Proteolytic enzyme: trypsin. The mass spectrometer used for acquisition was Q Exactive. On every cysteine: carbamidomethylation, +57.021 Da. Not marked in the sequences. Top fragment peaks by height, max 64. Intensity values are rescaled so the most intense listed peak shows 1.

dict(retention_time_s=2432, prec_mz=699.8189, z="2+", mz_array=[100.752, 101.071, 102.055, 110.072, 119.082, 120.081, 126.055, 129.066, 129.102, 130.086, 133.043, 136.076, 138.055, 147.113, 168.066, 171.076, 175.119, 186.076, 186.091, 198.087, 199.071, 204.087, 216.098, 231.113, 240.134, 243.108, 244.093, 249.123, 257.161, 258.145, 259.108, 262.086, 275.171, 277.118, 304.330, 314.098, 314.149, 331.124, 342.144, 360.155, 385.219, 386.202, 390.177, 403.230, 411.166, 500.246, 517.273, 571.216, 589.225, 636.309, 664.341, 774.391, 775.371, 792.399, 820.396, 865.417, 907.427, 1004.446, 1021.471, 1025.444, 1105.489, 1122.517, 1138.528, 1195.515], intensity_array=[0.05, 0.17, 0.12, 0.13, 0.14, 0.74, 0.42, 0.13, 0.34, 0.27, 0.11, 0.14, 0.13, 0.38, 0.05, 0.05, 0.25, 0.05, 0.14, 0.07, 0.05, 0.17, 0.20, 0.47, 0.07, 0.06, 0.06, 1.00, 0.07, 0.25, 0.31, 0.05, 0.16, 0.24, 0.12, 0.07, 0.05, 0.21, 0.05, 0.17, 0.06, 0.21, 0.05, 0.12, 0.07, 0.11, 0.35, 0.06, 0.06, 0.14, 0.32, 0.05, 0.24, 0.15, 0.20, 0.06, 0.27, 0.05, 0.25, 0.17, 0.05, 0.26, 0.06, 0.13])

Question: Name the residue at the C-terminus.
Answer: Lysine, K.

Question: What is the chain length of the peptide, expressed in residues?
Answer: 11 amino acid residues.

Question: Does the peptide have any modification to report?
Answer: No, nothing to report.

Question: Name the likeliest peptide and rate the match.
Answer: EFTNDQFNQQK (confidence 99%)

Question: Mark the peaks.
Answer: 249.123 (a2+); 120.081 (Imm-F); 147.113 (y1+); 517.273 (y4+); 129.102 (y1-H2O+); 664.341 (y5+); 259.108 (b2-H2O+); 130.086 (y1-NH3+); 907.427 (y7+); 1122.517 (y9+); 258.145 (y2-NH3+); 1021.471 (y8+); 277.118 (b2+); 775.371 (y6-NH3+); 386.202 (y3-NH3+); 331.124 (int(TND)); 216.098 (int(TN)); 360.155 (b3-H2O+); 101.071 (Imm-Q); 275.171 (y2+); 792.399 (y6+); 102.055 (a1+); 403.230 (y3+); 500.246 (y4-NH3+); 257.161 (y2-H2O+); 198.087 (int(TN-H2O)); 385.219 (y3-H2O+); 589.225 (b5-H2O+); 243.108 (int(NQ)); 244.093 (int(DQ)); 1105.489 (y9-NH3+); 1004.446 (y8-NH3+); 390.177 (int(QFN))